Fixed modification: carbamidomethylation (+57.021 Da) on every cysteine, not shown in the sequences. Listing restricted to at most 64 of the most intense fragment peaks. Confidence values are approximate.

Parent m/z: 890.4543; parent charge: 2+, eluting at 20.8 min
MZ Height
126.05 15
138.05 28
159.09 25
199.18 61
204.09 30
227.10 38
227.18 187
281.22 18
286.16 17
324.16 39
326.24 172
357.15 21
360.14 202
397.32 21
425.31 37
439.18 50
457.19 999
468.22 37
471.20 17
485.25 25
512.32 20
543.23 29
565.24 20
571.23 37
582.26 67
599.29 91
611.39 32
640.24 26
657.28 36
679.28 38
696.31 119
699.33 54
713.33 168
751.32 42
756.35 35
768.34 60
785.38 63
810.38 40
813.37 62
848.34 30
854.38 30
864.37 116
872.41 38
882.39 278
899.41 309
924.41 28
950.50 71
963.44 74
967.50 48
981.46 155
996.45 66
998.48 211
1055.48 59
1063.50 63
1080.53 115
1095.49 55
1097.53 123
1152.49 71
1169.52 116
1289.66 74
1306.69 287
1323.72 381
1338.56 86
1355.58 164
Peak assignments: 457.19 y4 | 1323.72 b11 | 1306.69 b11-NH3 | 360.14 y3 | 227.18 b2 | 326.24 b3 | 1169.52 y10 | 1338.56 y11-NH3 | 950.50 b8-NH3 | 1152.49 y10-NH3 | 813.37 y7 | 199.18 a2 | 1055.48 y9 | 699.33 y6 | 439.18 y4-H2O | 324.16 internal-PPE | 227.10 internal-PE | 571.23 y5 | 425.31 b4 | 611.39 b5 | 543.23 internal-WNNQ | 924.41 y8-NH3 | 485.25 internal-NQNK | 159.09 Imm-W | 357.15 internal-NNQ | 397.32 a4 | 286.16 internal-VW | 471.20 internal-NNQN
Suggested sequence: LLVVWNNQNKNPPED
Conf.: 99%
Modified residues: none
Theoretical neutral mass: 1778.8951 Da
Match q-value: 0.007
Observed mass: 1778.894 Da
Specificity: one end was not made by the enzyme

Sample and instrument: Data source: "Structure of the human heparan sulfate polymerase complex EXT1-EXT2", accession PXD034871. Material from Homo sapiens was analysed. Sample details: strain: FreeStyle 293-F; material: purified recombinant protein complex (EXT1-EXT2); genotype: co-expression of N-terminally truncated EXT1 and EXT2 (His-tagged, secreted); extract: in-gel trypsin digest. Proteolysis: trypsin. Note that the instrument was Q Exactive.